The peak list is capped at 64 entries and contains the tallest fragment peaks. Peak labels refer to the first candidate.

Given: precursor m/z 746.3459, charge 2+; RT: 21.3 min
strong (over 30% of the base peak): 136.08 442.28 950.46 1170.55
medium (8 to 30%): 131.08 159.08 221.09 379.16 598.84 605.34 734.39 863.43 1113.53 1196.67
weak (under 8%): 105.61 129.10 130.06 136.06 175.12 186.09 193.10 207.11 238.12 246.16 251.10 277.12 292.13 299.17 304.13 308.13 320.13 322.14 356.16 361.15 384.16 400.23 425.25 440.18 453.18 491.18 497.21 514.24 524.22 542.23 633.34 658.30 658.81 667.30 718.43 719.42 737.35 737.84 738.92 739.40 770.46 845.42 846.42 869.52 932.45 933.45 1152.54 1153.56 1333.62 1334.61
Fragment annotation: 175.12 -> y1, 246.16 -> y2, 442.28 -> y4, 605.34 -> y5, 734.39 -> y6, 863.43 -> y7, 950.46 -> y8, 1113.53 -> y9, 1170.55 -> y10, 1333.62 -> y11, 667.30 -> y11²⁺, 159.08 -> b2, 322.14 -> b3, 379.16 -> b4, 542.23 -> b5, 425.25 -> y4-NH3, 845.42 -> y7-H2O, 932.45 -> y8-H2O, 1152.54 -> y10-H2O, 658.30 -> y11-H2O²⁺, 304.13 -> b3-H2O, 361.15 -> b4-H2O, 524.22 -> b5-H2O, 131.08 -> a2, 514.24 -> a5, 193.10 -> internal-YG-CO, 221.09 -> internal-YG, 251.10 -> internal-YS, 292.13 -> internal-AYG, 308.13 -> internal-GYS, 384.16 -> internal-YGY, 136.08 -> imm. Y, 658.81 -> y11-H2O²⁺ 13C, 933.45 -> y8-H2O 13C, 1334.61 -> y11 13C
Best candidate: SAYGYSEEYPVAR (confident, 99%)
PTMs: none; Chemical formula: C67H94N16O23; Share of listed intensity explained: 81%; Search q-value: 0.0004

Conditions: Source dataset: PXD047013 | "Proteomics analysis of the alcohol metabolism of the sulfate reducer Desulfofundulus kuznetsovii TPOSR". The sample comes from Desulfofundulus sp. TPOSR. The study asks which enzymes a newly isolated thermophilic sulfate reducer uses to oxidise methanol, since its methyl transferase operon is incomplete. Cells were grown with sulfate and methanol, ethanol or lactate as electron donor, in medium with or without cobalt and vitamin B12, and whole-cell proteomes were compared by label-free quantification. Cleavage enzyme: trypsin. The instrument in this experiment was Orbitrap Exploris 480; ions were fragmented by HCD.